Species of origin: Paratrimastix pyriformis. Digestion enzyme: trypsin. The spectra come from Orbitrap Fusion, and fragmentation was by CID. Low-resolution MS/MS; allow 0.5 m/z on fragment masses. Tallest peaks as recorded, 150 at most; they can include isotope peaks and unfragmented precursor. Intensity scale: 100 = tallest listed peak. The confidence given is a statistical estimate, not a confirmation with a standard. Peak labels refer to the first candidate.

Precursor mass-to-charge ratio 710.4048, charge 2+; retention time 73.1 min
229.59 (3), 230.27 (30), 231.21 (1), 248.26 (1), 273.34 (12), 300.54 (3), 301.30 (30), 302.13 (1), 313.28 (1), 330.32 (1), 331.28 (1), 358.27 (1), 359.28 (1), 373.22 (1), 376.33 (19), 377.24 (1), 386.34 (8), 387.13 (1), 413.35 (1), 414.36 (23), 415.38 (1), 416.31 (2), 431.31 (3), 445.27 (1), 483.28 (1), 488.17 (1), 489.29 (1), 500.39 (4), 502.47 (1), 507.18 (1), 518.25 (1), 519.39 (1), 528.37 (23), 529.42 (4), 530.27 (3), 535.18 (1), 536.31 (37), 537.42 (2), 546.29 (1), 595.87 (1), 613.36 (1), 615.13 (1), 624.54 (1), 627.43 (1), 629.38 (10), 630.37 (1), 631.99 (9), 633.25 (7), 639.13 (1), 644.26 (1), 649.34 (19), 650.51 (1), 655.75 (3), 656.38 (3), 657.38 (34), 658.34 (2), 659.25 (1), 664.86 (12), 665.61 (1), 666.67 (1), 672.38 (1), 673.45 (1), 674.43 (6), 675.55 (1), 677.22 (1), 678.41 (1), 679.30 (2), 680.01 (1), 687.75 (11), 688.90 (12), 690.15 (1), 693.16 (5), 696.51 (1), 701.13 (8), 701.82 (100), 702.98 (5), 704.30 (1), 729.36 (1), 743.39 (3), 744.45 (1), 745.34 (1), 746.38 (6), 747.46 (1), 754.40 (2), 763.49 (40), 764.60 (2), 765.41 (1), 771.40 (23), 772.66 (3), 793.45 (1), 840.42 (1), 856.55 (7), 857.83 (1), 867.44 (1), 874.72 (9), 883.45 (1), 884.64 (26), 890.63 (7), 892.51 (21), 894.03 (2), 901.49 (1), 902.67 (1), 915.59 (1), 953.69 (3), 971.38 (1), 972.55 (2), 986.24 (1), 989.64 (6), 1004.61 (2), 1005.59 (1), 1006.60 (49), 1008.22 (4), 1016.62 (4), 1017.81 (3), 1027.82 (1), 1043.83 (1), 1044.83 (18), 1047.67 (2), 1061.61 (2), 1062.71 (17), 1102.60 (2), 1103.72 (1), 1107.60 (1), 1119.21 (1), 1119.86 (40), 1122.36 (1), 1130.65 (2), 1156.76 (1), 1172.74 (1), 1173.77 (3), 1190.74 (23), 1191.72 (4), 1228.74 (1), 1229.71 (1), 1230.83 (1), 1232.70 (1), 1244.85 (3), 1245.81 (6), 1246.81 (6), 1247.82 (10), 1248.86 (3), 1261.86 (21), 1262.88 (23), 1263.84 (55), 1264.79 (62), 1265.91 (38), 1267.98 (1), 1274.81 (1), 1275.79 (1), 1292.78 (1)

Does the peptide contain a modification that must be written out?
Yes, namely a TMT 6/10/11-plex tag on the N-terminus, carbamidomethylation on C7 and a TMT 6/10/11-plex tag on K8.

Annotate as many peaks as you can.
376.33  y1
536.31  y2
649.34  y3
763.49  y4
892.51  y5
1006.60  y6
1119.86  y7
301.30  b1
414.36  b2
528.37  b3
657.38  b4
771.40  b5
884.64  b6
746.38  y4-NH3
989.64  y6-NH3
273.34  a1
386.34  a2
500.39  a3
743.39  a5
856.55  a6
1016.62  a7
701.82  precursor-H2O^2
377.24  y1 M+1
415.38  b2 M+1
529.42  b3 M+1
537.42  y2 M+1
650.51  y3 M+1
658.34  b4 M+1
747.46  y4-NH3 M+1
764.60  y4 M+1

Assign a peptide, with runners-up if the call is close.
(tmt)-ALNENLC(cam)K(tmt)
How sure: 99%

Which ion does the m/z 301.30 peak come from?
You are looking at b1 at m/z 301.30, which corresponds to the first residue (A), charge 1+.

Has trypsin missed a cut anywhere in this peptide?
No, none.